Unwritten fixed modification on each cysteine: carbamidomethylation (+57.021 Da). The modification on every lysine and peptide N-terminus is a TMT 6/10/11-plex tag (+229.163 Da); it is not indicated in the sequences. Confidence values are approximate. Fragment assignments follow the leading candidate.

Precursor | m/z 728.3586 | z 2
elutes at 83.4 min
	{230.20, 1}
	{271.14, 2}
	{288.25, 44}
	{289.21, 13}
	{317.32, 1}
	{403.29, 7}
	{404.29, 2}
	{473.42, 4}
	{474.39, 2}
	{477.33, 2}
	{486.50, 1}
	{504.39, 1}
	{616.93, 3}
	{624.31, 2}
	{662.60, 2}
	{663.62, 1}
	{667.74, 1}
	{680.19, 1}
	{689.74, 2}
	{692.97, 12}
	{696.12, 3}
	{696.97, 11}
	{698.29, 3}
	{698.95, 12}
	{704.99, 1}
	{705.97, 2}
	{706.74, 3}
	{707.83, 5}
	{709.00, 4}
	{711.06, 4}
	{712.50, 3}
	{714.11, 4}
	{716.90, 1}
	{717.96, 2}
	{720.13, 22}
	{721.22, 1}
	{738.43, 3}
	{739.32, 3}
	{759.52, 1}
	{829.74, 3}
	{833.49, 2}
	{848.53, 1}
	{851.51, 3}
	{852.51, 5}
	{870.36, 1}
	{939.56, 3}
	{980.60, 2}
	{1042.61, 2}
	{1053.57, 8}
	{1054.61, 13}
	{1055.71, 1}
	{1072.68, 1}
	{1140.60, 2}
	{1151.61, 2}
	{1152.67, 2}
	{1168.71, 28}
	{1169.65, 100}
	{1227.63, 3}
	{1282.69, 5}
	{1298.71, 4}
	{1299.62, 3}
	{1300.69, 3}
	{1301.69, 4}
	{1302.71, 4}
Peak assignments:
* 288.25 = y2+
* 1168.71 = b8+
* 1053.57 = b7+
* 403.29 = y3+
* 851.51 = b5+
* 738.43 = b4+
* 404.29 = y3+ iso1
What it could be: {"SCFNLSDDIR": 0.99}
Precursor mass error: -0.0 ppm
Matched intensity: 24%
Bonds covered: 4 of 9
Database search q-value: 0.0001
Species: Homo sapiens
Measured neutral mass: 1454.703 Da
Stretches of unproven order: S1-N4, S6-D7, I9-R10

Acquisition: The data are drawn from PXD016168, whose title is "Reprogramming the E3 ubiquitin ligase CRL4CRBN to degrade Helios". organism=Homo sapiens. Sample details: run type: fraction series; strain: Jurkat; material: cells; health: T-cell acute lymphoblastic leukemia cell line; time: 4 hours; tmt channels: vehicle (DMSO) x3, ALV1 1 µM, ALV2 1 µM; fraction: 21. Protease: trypsin. Instrument = Orbitrap Fusion Lumos; fragmentation = CID. Fragments were measured at unit resolution, so match them within 0.5 m/z.